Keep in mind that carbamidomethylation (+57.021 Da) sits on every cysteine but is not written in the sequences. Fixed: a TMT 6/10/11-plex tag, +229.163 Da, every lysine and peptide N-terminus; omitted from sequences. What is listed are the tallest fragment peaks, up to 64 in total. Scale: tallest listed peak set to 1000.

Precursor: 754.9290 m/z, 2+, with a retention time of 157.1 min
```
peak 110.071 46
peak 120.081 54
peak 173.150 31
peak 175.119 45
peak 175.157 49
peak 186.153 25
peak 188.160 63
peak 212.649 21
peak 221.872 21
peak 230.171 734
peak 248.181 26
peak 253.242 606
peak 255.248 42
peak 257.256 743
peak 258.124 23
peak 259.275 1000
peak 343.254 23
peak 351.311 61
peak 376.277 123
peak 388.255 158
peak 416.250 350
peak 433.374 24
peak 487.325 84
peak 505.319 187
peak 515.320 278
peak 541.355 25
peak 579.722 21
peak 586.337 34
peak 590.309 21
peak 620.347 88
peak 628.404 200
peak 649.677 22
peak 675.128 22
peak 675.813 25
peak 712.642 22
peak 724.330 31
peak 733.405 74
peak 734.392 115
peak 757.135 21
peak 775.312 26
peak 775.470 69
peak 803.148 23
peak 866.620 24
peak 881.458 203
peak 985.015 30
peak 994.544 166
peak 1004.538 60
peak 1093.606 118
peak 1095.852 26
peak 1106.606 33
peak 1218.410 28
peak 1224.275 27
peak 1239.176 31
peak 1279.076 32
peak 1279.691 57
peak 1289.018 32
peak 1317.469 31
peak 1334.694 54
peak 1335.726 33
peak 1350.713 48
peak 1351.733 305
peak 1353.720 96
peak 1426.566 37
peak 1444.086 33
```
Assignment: WVIFNDEK
Confidence: very high
Chemical formula: C66[13C]8H111N13[15N]2O18; Precursor mass error: -0.4 ppm; Explained intensity: 42%; Bonds covered: 7 of 7; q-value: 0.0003; From protein: Ubiquitin carboxyl-terminal hydrolase (MGAL_10B002486, A0A8B6DLY5); Residues: 771-778; Taxon: Mytilus galloprovincialis; Order not fixed by the main ion series: none
Interpreted peaks:
m/z 230.171: cleaved tag
m/z 416.250: b1
m/z 515.320: b2
m/z 881.458: y5
m/z 628.404: b3
m/z 505.319: y2
m/z 994.544: y6
m/z 388.255: a1
m/z 376.277: y1
m/z 1093.606: y7
m/z 734.392: y4
m/z 620.347: y3
m/z 487.325: a2
m/z 775.470: b4
m/z 1004.538: b6
m/z 120.081: imm F

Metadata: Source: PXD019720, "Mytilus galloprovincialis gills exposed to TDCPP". The biological source of the sample is Mytilus galloprovincialis. Sample conditions: run type: fraction series; material: gills; mixed conditions: control, solvent control (acetone) and TDCPP 10 µg/L at 7 and 28 days; extract: high pH reversed-phase peptide fraction; fraction: fraction 6. Enzyme: trypsin. Source instrument: LTQ Orbitrap Elite.